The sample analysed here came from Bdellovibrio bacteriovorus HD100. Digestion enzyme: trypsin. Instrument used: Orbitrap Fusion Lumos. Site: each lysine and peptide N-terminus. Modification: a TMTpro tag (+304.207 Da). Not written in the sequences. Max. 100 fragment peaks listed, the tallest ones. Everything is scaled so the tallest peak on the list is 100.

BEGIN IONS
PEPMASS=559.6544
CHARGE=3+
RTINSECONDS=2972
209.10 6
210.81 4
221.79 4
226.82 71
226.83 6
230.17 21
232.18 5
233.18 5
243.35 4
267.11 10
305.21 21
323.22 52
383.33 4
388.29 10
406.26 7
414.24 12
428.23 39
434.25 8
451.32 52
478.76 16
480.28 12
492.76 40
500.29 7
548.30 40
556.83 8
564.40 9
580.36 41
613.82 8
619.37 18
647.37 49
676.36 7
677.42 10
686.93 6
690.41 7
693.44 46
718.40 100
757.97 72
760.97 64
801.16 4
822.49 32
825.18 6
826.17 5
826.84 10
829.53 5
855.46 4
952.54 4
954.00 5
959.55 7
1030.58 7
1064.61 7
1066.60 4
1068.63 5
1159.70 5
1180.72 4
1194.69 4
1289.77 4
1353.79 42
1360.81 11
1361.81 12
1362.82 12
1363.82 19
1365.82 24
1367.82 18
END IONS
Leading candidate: ENVAHELEK, probability 99%
Formula: C61[13C]14H123N15[15N]4O23; Error: +1.4 ppm; Explained intensity: 48%; Bond coverage: 8 of 8; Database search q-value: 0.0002; Source protein: DUF883 domain-containing protein (Bd1524, Q6MMU9); Location: 17-25; Neutral mass: 1675.941 Da; Order not fixed by the main ion series: none
Fragment ions:
451.32: y_1
580.36: y_2
693.44: y_3
822.49: y_4
959.55: y_5
480.28: y_5 2+
1030.58: y_6
434.25: b_1
548.30: b_2
647.37: b_3
718.40: b_4
855.46: b_5
428.23: b_5 2+
492.76: b_6 2+
613.82: b_8 2+
406.26: a_1
619.37: a_3
690.41: a_4
209.10: internal AH
267.11: internal HE
305.21: intact tag